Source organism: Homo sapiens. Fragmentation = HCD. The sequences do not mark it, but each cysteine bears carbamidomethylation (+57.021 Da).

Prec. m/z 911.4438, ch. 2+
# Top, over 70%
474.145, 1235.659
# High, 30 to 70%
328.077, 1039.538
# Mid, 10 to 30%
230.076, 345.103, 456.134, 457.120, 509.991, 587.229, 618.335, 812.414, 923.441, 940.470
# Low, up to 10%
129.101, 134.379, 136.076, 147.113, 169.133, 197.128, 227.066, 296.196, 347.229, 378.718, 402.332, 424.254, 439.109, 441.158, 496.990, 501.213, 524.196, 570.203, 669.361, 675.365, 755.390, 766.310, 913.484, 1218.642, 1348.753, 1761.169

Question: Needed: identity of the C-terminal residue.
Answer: The residue is lysine (K).

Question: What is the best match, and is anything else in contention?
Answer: (ac)-SDNDLPVVQGSSSFSLK
Confidence: confident, 99%
Next best: none

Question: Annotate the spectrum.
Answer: y1-H2O at 129.101, y1 at 147.113, PV-CO internal at 169.133, PV internal at 197.128, b2-H2O at 227.066, DN internal at 230.076, PVV internal at 296.196, DND internal at 345.103, y3 at 347.229, PVVQ internal at 424.254, b4-H2O at 456.134, b4-NH3 at 457.120, b4 at 474.145, b5-NH3 at 570.203, b5 at 587.229, y12^2+ at 618.335, y7 at 755.390, y8 at 812.414, y9-NH3 at 923.441, y9 at 940.470, y10 at 1039.538, y12-NH3 at 1218.642, y12 at 1235.659, y13 at 1348.753

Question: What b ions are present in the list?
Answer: b4 and b5.

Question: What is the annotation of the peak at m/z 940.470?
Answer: The ion y9 gives the peak at m/z 940.470; it corresponds to the last 9 residues (QGSSSFSLK), charge 1+.

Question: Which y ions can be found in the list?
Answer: y1, y3, y7, y8, y9, y10, y12 and y13.